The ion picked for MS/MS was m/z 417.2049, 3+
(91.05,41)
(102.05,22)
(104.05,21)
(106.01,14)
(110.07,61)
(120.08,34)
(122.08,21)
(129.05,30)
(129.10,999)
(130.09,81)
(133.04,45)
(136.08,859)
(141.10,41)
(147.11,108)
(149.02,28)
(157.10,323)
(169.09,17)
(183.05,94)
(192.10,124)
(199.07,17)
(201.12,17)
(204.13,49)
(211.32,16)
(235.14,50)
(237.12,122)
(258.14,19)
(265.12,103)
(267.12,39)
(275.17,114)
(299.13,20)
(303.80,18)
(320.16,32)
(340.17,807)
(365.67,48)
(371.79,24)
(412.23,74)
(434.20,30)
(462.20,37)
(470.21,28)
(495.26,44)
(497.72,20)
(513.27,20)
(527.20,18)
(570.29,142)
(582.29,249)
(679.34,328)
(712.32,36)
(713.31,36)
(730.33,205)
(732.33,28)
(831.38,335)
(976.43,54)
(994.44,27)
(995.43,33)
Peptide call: VGVYTC[+57.0215]GTH[+57.0215]AK
Assignment confidence: weak
Precursor neutral mass: 1248.593 Da
Identified fragments:
ion	m/z
y1+	147.11
y3+	412.23
y4+	513.27
y5+	570.29
y6+	730.33
y6++	365.67
y7+	831.38
y8+	994.44
y8++	497.72
b2+	157.10
y1-NH3+	130.09
y2-NH3+	201.12
y6-H2O+	712.32
y6-NH3+	713.31
y8-H2O+	976.43
a2+	129.10
int YT-CO	237.12
int YT	265.12
imm H	110.07
imm C(cam)	133.04
imm Y	136.08
y8+ isotope	995.43

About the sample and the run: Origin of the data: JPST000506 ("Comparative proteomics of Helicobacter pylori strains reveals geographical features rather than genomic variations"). Sample conditions: organism: Helicobacter pylori. Digest: trypsin.